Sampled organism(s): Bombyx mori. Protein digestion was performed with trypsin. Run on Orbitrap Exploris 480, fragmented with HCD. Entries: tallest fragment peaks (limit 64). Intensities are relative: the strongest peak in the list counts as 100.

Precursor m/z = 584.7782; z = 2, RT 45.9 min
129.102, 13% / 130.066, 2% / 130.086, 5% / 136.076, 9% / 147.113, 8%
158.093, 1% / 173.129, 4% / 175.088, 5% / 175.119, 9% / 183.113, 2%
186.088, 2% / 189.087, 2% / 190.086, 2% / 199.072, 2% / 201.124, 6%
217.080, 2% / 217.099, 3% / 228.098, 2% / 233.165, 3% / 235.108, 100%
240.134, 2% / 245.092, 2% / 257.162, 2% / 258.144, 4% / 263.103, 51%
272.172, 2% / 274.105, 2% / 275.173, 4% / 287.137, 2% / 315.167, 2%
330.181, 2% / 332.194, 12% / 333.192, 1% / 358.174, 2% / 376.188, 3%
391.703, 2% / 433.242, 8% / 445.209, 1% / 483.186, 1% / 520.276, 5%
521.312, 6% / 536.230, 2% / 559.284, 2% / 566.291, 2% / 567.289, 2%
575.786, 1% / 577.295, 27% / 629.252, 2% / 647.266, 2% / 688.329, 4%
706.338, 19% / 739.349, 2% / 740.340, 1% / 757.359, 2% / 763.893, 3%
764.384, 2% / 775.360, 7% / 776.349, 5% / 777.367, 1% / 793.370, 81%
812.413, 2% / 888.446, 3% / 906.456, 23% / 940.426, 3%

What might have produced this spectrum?
DFISEGSTGQK (firm)

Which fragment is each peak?
129.102 is y1-H2O, 130.086 is y1-NH3, 147.113 is y1, 158.093 is internal-GQ-CO, 173.129 is internal-IS-CO, 183.113 is internal-IS-H2O, 186.088 is internal-GQ, 189.087 is internal-ST, 201.124 is internal-IS, 235.108 is a2, 245.092 is b2-H2O, 257.162 is y2-H2O, 258.144 is y2-NH3, 263.103 is b2, 274.105 is internal-SEG, 275.173 is y2, 287.137 is internal-TGQ, 315.167 is y3-NH3, 332.194 is y3, 358.174 is b3-H2O, 376.188 is b3, 433.242 is y4, 445.209 is b4-H2O, 520.276 is y5, 559.284 is y6-H2O, 577.295 is y6, 688.329 is y7-H2O, 706.338 is y7, 775.360 is y8-H2O, 776.349 is y8-NH3, 793.370 is y8, 888.446 is y9-H2O, 906.456 is y9

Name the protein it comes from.
Choline/carnitine acyltransferase domain-containing protein (A0A8R2ASD8), residues 159 to 169.